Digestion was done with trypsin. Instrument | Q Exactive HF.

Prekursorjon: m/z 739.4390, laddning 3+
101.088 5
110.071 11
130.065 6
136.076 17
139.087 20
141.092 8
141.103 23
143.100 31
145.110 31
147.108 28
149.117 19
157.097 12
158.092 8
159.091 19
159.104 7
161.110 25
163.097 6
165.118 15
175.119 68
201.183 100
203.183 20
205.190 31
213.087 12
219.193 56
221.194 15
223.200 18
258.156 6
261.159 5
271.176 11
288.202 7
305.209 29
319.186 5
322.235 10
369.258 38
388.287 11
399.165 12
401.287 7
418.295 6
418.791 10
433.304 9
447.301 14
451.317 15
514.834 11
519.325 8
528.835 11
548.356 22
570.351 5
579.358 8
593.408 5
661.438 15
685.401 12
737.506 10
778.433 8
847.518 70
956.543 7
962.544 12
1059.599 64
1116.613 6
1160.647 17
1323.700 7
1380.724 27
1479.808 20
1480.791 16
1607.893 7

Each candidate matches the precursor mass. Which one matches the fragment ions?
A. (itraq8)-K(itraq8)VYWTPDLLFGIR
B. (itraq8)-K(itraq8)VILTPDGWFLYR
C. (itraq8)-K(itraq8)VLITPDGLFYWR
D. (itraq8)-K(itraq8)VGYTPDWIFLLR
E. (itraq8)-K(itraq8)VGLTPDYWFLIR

(itraq8)-K(itraq8)VGYTPDWIFLLR (D). For the b and y ions, the match counts are 7 for A, 6 for B, 6 for C, 20 for D and 11 for E.

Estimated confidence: confident, 99%
Marked peaks: 136.076 imm. Y; 157.097 int VG; 158.092 y1-NH3; 159.091 imm. W; 175.119 y1; 213.087 int PD; 261.159 int IF; 271.176 y2-NH3; 288.202 y2; 305.209 whole tag; 369.258 b1^2; 399.165 int PDW; 401.287 y3; 418.791 b2^2; 447.301 b3^2; 528.835 b4^2; 548.356 y4; 570.351 b5-H2O^2; 579.358 b5^2; 661.438 y5; 685.401 b7^2; 737.506 b1; 778.433 b8^2; 847.518 y6; 956.543 b11-NH3^2; 962.544 y7; 1059.599 y8; 1160.647 y9; 1323.700 y10; 1380.724 y11; 1479.808 y12